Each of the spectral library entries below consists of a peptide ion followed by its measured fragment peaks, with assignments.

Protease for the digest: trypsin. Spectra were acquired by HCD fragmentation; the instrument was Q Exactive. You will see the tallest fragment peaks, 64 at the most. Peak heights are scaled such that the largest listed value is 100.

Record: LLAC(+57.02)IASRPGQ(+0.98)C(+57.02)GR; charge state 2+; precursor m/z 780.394
[
180.593 | 8
183.090 | 7
187.088 | 6
199.181 | 59 (a2+)
204.083 | 9
215.047 | 11
218.150 | 8
221.128 | 10
226.118 | 9
227.176 | 74 (b2+)
228.135 | 9
232.074 | 21 (AC(+57.02) internal)
239.112 | 12
240.133 | 10
246.127 | 24
252.109 | 11
254.149 | 21
267.109 | 11
279.791 | 8
298.212 | 22 (b3+)
315.237 | 13
345.159 | 36 (LAC(+57.02) internal)
365.516 | 9
367.235 | 15
368.233 | 10
369.817 | 11
375.145 | 17 (y3-NH3+)
392.172 | 44 (y3+)
416.197 | 12 (y7++)
458.246 | 19 (b4+)
478.244 | 10
501.305 | 10
551.773 | 13 (y10++)
615.255 | 13
632.301 | 10
644.320 | 14
651.327 | 15
652.320 | 14
658.266 | 30 (y6-NH3+)
667.816 | 12
675.289 | 89 (y6+)
734.886 | 36
737.342 | 13
759.383 | 16
763.360 | 13
765.901 | 11
771.882 | 19 (p-NH3++)
814.360 | 15 (y7-NH3+)
885.496 | 25 (b8+)
901.394 | 50 (y8-NH3+)
929.423 | 28
937.419 | 15
972.434 | 100 (y9-NH3+)
989.461 | 12 (y9+)
1042.511 | 18
1070.500 | 13
1085.524 | 44 (y10-NH3+)
1168.622 | 23 (b11+)
1245.543 | 37 (y11-NH3+)
1273.601 | 22
1316.590 | 50 (y12-NH3+)
1403.678 | 29
1429.672 | 14 (y13-NH3+)
]
Confidence: 98%